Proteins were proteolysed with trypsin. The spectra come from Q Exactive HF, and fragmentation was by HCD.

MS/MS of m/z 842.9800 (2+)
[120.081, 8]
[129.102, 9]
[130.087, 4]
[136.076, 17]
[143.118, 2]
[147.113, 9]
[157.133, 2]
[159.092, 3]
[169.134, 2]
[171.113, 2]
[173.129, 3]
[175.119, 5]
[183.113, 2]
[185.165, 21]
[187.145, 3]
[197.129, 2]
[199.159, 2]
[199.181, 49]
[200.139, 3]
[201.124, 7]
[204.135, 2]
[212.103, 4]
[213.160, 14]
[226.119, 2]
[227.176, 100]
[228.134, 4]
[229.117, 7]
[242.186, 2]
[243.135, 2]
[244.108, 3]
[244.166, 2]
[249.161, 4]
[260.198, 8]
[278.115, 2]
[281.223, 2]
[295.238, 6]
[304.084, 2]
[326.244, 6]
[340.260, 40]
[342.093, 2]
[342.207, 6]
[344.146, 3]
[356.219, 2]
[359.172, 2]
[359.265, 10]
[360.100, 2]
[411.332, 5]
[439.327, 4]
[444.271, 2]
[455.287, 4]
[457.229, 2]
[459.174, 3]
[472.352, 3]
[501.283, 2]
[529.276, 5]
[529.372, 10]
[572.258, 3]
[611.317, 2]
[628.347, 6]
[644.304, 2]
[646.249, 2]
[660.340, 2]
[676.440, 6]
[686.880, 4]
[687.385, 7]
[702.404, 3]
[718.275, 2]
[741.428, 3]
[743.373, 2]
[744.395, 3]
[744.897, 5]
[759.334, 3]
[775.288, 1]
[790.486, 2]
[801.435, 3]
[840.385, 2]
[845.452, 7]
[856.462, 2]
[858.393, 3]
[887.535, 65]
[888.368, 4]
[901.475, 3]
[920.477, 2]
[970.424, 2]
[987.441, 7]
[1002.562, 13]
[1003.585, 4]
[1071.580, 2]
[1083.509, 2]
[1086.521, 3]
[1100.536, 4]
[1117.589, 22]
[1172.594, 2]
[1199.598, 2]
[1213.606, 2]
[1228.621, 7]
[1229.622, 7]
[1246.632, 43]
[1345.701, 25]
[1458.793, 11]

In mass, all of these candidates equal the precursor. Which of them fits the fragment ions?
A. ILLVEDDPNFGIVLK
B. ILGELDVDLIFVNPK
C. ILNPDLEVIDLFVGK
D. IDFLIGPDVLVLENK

ILLVEDDPNFGIVLK, listed as A. Matched b and y ions by option: 18 for A, 4 for B, 4 for C and 2 for D.

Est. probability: 99%
What each peak is:
- 120.081: F immonium
- 129.102: y1-H2O
- 130.087: y1-NH3
- 143.118: GI-CO internal
- 147.113: y1
- 171.113: GI internal
- 185.165: LV-CO internal
- 199.181: a2
- 201.124: VE-CO internal
- 212.103: PN internal
- 213.160: LV internal
- 227.176: b2
- 229.117: VE internal
- 242.186: y2-H2O
- 260.198: y2
- 326.244: LLV internal
- 340.260: b3
- 344.146: VED internal
- 359.172: PNF internal
- 359.265: y3
- 411.332: a4
- 439.327: b4
- 444.271: y8^2
- 455.287: LLVE internal
- 457.229: LVED internal
- 459.174: VEDD internal
- 472.352: y4
- 529.276: PNFGI internal
- 529.372: y5
- 628.347: PNFGIV internal
- 676.440: y6
- 790.486: y7
- 887.535: y8
- 1002.562: y9
- 1117.589: y10
- 1213.606: b11
- 1228.621: y11-H2O
- 1229.622: y11-H2O isotope
- 1246.632: y11
- 1345.701: y12
- 1458.793: y13